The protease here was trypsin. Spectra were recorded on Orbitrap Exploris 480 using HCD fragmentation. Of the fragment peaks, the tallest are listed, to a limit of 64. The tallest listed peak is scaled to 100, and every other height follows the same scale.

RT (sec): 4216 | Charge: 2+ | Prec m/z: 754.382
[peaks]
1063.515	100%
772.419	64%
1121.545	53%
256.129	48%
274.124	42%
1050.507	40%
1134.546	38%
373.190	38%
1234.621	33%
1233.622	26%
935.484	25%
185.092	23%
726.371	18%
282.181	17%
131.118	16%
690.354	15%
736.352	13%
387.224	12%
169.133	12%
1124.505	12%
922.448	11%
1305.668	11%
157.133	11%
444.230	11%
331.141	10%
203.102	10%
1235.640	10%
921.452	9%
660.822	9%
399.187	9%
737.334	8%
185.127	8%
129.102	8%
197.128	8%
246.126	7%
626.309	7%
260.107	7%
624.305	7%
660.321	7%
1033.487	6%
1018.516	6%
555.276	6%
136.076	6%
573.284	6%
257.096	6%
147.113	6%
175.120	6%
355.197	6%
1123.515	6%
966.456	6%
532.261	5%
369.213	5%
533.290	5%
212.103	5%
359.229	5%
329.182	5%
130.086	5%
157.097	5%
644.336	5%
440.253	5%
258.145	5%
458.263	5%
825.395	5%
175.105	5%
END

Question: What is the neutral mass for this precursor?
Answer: The m/z less the proton mass (1.00728), all multiplied by 2, is 1506.749 Da.

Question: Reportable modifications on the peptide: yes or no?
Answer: No, none.

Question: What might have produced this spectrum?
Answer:
1. TTALADYPAASAVEK (99%)

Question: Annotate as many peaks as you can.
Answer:
129.10 → y1-H2O
130.09 → y1-NH3
136.08 → immonium Y
147.11 → y1
157.13 → internal AL-CO
175.11 → a2
185.09 → b2-H2O
185.13 → internal AL
203.10 → b2
256.13 → b3-H2O
258.15 → y2-H2O
329.18 → y7-H2O 2+
359.23 → a4
369.21 → b4-H2O
387.22 → b4
440.25 → b5-H2O
458.26 → b5
533.29 → y5
555.28 → b6-H2O
573.28 → b6
644.34 → y13-H2O 2+
736.35 → b7
772.42 → y8
935.48 → y9
1033.49 → y10-NH3
1050.51 → y10
1121.55 → y11
1234.62 → y12
1305.67 → y13
Probably co-isolated: LC(+57.02)VAPNVEAQYSR (2+), giving y1 175.12, b2 274.12, b3 373.19, b4 444.23, y5 624.31, y8 966.46, y9 1063.52, y10 1134.55, y11 1233.62